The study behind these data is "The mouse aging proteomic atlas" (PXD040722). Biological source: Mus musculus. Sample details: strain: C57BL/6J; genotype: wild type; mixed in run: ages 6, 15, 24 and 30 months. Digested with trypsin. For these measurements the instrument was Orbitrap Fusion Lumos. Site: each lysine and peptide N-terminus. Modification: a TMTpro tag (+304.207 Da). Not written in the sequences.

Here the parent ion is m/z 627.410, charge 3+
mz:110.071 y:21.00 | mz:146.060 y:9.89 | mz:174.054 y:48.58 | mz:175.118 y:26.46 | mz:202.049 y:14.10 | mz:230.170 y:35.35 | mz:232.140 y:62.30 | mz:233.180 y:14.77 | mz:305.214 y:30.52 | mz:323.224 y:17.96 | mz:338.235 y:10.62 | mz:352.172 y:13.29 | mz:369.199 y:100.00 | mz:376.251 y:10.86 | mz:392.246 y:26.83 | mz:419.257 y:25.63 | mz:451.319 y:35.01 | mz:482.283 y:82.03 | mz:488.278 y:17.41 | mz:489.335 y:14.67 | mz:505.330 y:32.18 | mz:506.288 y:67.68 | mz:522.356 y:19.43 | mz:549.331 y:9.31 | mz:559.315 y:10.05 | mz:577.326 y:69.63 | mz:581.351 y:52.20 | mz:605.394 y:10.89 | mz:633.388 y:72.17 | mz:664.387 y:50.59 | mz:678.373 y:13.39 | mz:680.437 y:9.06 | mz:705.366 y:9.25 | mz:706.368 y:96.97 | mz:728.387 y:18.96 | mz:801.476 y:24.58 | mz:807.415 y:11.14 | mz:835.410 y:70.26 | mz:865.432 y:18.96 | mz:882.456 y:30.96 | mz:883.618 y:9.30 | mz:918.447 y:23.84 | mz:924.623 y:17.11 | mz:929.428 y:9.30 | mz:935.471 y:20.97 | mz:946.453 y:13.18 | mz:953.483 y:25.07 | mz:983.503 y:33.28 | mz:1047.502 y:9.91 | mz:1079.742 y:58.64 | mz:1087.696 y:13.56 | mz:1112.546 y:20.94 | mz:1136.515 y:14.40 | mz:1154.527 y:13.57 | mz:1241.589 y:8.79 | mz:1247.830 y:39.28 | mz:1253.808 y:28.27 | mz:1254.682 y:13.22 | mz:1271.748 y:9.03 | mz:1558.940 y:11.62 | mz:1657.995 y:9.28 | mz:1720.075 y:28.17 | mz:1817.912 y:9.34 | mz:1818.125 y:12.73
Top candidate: SLQPAPVKK [high]
Modifications: only the fixed ones
Elemental formula: C68[13C]21H153N15[15N]6O21
Calculated mass: 1879.2077 Da
Matched intensity: 19%
Bond coverage: 6 of 8
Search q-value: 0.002
Protein: Xaa-Pro aminopeptidase 3 (Xpnpep3, B7ZMP1)
Species: Mus musculus
Peptide ends: one end was not made by the enzyme
Assignments: cleaved tag at 305.214, b1 at 392.246, y1 at 451.319, b2 at 505.330, a3 at 605.394, b3 at 633.388, b5 at 801.476, y2 at 883.618, y4 at 1079.742, y6 at 1247.830